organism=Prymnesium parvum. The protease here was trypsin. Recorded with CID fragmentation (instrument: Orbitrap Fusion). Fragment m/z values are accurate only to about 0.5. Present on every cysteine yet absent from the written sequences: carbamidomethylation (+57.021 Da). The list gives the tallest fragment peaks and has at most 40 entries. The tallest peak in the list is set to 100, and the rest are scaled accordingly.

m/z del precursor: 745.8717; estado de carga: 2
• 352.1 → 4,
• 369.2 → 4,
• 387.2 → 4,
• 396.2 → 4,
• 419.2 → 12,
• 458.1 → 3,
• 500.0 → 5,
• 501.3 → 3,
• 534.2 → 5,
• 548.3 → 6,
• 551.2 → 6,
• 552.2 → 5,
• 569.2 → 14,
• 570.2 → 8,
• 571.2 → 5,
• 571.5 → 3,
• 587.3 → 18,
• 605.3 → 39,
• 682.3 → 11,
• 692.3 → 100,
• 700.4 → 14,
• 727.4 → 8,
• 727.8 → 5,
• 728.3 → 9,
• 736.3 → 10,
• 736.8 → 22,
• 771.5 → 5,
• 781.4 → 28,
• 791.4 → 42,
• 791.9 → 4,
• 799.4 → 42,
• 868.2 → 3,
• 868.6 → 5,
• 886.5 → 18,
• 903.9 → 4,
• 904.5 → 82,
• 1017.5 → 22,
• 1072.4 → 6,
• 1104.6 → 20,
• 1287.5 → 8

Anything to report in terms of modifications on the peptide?
Nope.

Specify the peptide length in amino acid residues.
17 amino acid residues.

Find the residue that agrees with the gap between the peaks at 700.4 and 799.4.
With a residue mass of 99.1, valine (V) matches the gap of 99.0.

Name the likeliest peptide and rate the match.
GGGSQSILVSGESGAGK
Certainty: very strong

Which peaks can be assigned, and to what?
369.2	b5-H2O
387.2	b5
396.2	y9++
419.2	y5
548.3	y6
569.2	b7-H2O
587.3	b7
605.3	y7
682.3	b8-H2O
692.3	y8
700.4	b8
736.8	parent-H2O++
771.5	a9
781.4	b9-H2O
791.4	y9
799.4	b9
886.5	b10
904.5	y10
1017.5	y11
1072.4	b12
1104.6	y12
1287.5	b15

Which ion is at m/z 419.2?
The peak at m/z 419.2 is assigned to y5, which represents the last 5 residues (SGAGK), charge 1+.

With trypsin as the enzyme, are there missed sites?
None present.